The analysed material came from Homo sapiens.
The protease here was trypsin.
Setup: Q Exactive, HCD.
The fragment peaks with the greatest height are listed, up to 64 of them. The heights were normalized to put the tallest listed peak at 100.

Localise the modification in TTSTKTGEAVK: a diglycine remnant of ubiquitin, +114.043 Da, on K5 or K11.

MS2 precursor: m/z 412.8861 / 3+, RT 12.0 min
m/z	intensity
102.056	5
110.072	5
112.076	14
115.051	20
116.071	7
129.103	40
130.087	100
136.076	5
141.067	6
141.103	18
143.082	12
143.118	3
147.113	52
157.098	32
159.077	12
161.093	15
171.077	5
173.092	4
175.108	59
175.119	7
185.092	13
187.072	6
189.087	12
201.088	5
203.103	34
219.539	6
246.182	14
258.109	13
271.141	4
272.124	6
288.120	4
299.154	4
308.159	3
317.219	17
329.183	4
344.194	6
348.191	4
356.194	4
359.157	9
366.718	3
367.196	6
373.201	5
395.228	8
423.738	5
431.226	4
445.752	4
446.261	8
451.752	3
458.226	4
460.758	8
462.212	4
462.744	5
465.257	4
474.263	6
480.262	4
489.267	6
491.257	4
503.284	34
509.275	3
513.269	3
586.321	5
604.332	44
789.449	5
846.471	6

Modification site K5, peptide TTSTK(+114.04)TGEAVK. The modification must be on K5, not on K11, to fit y1+ at 147.113, y5+ at 503.284 and y6+ at 604.332.

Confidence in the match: 99%
Annotated peaks: 102.056 = immonium E; 129.103 = y1-H2O+; 130.087 = y1-NH3+; 141.067 = int. TG-H2O; 147.113 = y1+; 159.077 = int. TG; 161.093 = int. TS-CO; 171.077 = int. TS-H2O; 173.092 = int. EA-CO; 175.108 = a2+; 185.092 = b2-H2O+; 187.072 = int. GE; 189.087 = int. TS; 201.088 = int. EA; 203.103 = b2+; 246.182 = y2+; 258.109 = int. GEA; 272.124 = b3-H2O+; 288.120 = int. TGE; 308.159 = b5-H2O++; 317.219 = y3+; 344.194 = int. TK(+114.04); 359.157 = int. TGEA; 423.738 = y7++; 431.226 = int. STK(+114.04); 446.261 = y4+; 465.257 = y8-H2O++; 474.263 = y8++; 503.284 = y5+; 586.321 = y6-H2O+; 604.332 = y6+; 846.471 = y7+